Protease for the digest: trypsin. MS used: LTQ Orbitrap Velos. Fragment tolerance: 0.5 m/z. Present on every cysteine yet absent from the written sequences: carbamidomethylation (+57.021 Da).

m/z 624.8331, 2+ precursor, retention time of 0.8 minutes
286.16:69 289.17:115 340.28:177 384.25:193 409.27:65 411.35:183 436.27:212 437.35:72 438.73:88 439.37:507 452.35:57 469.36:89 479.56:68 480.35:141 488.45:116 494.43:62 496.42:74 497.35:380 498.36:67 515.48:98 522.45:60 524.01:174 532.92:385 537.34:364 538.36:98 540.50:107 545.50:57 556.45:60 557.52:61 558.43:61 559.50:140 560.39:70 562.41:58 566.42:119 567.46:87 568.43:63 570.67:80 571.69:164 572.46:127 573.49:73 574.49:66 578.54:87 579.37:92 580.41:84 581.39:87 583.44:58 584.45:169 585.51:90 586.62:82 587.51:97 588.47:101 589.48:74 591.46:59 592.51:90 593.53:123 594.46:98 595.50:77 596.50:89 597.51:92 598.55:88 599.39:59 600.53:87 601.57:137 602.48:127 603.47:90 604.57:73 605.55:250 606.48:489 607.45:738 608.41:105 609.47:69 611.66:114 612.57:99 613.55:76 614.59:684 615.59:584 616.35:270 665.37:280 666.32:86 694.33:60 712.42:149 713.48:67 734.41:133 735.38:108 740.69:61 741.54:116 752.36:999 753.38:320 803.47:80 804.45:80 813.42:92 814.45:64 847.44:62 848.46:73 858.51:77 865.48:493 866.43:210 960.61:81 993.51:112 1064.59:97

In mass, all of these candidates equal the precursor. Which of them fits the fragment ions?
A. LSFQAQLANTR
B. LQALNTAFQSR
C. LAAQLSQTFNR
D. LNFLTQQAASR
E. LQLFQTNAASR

C, that is, LAAQLSQTFNR.

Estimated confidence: 0.99
Labelled peaks: {"289.17": "y2", "384.25": "b4", "436.27": "y3", "437.35": "y3 isotope", "480.35": "b5-NH3", "497.35": "b5", "498.36": "b5 isotope", "532.92": "y9++", "537.34": "y4", "538.36": "y4 isotope", "566.42": "b6-H2O", "584.45": "b6", "665.37": "y5", "666.32": "y5 isotope", "694.33": "b7-H2O", "712.42": "b7", "713.48": "b7 isotope", "734.41": "y6-H2O", "752.36": "y6", "753.38": "y6 isotope", "813.42": "b8", "847.44": "y7-H2O", "848.46": "y7-NH3", "865.48": "y7", "866.43": "y7 isotope", "960.61": "b9", "993.51": "y8", "1064.59": "y9"}